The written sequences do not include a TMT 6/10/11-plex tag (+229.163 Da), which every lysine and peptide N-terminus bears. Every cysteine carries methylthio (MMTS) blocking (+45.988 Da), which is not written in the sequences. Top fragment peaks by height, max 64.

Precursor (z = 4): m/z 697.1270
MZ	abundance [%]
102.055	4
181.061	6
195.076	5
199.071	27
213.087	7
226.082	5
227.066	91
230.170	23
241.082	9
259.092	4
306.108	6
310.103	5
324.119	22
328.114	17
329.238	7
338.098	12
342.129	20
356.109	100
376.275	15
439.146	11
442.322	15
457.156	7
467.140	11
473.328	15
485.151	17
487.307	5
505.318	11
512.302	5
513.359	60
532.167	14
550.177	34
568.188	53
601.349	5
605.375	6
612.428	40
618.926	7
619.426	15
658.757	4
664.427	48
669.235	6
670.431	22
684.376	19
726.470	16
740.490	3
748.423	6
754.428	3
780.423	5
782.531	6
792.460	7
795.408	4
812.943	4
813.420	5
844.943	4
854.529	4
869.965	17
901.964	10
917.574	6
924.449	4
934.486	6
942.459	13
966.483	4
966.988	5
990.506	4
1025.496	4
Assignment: VLAVNQENEKLM[Dioxidation]EEYEK [90%]
Modifications: dioxidation on M12 | Elemental formula: C113[13C]12H204N25[15N]3O40S | Theoretical neutral mass: 2784.4824 Da | Precursor error: -1.3 ppm | Intensity explained: 25% | Cleavages seen: 12 of 16 | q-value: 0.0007 | Neutral mass: 2784.479 Da
Peak labels: 102.055 imm. E, 230.170 whole tag, 329.238 b1, 376.275 y1, 442.322 b2, 487.307 y2-H2O, 505.318 y2, 513.359 b3, 601.349 internal NEK, 612.428 b4, 726.470 b5, 780.423 y8++, 792.460 b10++, 844.943 y9++, 854.529 b6, 901.964 y10++, 966.483 y11++, 966.988 y11++ iso1

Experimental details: Taxon: Mus musculus. The sample: strain: C57BL/6J; material: quadriceps muscle; extract: TiO2 phosphopeptide enrichment (acetyl-lysine flow-through); sex: female; mixed groups: young, aged, aged + Corylin, pooled reference. The protein sample was treated with trypsin for digestion. Source instrument: Orbitrap Fusion Lumos.